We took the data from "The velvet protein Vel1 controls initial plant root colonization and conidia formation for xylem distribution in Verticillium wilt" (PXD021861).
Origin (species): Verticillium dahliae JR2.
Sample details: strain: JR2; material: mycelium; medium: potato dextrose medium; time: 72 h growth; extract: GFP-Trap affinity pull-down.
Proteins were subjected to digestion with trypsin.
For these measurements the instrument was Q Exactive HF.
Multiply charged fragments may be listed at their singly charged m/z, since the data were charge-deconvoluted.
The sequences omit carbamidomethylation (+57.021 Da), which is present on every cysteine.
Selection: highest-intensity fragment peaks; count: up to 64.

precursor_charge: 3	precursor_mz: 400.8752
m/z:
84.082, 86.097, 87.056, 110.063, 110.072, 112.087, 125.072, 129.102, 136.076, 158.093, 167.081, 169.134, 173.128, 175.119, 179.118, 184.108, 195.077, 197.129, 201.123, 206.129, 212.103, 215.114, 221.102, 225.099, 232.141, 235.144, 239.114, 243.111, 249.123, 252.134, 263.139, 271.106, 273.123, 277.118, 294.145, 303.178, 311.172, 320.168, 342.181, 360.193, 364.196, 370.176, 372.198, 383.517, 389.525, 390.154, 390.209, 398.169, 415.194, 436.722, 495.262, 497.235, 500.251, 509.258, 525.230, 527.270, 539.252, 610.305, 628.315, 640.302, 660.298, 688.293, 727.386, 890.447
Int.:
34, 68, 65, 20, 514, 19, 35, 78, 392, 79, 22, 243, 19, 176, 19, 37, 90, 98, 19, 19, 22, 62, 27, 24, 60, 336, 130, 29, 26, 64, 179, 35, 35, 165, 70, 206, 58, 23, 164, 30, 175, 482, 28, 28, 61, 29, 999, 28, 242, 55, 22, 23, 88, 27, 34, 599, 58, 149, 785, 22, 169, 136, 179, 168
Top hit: NPVYVTHSAGR [very high]
Elemental formula: C52H81N17O16
Calculated monoisotopic mass: 1199.6047 Da
Precursor mass error: -0.8 ppm
Explained intensity: 73%
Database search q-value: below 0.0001
Protein: Small ribosomal subunit protein uS7 domain-containing protein (BJF96_g4086, A0A2J8ECA0)
Residues: 53-63
Organism: Verticillium dahliae
Order taken from the database: N1-P2
Peak annotations:
  175.119 y1+
  232.141 y2+
  303.178 y3+
  390.209 y4+
  527.270 y5+
  628.315 y6+
  727.386 y7+
  364.196 y7++
  890.447 y8+
  495.262 y9++
  212.103 b2+
  311.172 b3+
  158.093 y1-NH3+
  215.114 y2-NH3+
  372.198 y4-H2O+
  509.258 y5-H2O+
  610.305 y6-H2O+
  436.722 y8-H2O++
  195.077 b2-NH3+
  294.145 b3-NH3+
  87.056 a1+
  184.108 a2+
  169.134 internal PV-CO
  173.128 internal VT-CO
  197.129 internal PV
  201.123 internal VT
  221.102 internal TH-H2O
  225.099 internal HS
  235.144 internal VY-CO
  239.114 internal TH
  263.139 internal VY
  360.193 internal PVY
  110.072 imm. H
  112.087 imm. R-NH3
  136.076 imm. Y